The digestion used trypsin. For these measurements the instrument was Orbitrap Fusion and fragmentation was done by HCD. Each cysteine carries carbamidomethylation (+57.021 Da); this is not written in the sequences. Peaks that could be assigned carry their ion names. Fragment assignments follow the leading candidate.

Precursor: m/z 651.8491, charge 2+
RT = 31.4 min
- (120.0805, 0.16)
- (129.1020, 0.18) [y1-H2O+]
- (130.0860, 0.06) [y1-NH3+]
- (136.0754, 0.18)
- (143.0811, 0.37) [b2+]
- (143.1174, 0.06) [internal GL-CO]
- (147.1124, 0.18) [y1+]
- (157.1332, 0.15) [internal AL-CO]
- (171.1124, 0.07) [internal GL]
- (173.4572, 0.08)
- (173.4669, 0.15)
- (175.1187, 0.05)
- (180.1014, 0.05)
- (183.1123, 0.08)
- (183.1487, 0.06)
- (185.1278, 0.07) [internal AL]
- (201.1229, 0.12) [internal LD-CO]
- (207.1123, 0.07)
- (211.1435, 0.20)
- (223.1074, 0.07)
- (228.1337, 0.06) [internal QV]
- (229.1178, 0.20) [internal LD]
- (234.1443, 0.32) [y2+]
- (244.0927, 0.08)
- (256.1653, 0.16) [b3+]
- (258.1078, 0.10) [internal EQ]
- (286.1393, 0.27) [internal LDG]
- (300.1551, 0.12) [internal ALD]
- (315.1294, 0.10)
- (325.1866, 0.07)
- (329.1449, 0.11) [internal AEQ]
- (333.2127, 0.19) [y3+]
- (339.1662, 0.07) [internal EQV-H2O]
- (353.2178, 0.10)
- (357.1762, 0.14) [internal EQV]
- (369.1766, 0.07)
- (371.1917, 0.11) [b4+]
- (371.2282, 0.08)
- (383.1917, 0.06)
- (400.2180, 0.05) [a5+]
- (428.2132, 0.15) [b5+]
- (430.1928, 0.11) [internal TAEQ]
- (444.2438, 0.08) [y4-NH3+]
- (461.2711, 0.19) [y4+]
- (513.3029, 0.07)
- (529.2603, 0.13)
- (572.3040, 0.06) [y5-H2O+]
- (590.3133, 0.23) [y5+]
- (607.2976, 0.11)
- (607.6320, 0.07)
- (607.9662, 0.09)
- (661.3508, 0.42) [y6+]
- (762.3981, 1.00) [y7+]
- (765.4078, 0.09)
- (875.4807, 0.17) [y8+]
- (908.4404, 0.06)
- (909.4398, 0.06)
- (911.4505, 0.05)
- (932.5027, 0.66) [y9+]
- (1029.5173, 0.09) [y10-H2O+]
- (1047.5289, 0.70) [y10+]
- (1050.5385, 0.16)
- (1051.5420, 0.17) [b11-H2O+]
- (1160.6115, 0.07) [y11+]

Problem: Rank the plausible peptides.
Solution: AALDGLTAEQVSK
Confidence: 0.99

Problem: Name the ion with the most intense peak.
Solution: m/z 762.3981, ion y7+, the last 7 residues (TAEQVSK), charge 1+.

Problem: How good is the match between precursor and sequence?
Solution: The mass error is +0.7 ppm, as the calculated m/z is 651.8486.

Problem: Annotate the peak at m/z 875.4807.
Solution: m/z 875.4807, ion y8+, the last 8 residues (LTAEQVSK), charge 1+.

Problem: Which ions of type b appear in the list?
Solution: b2, b3, b4 and b5.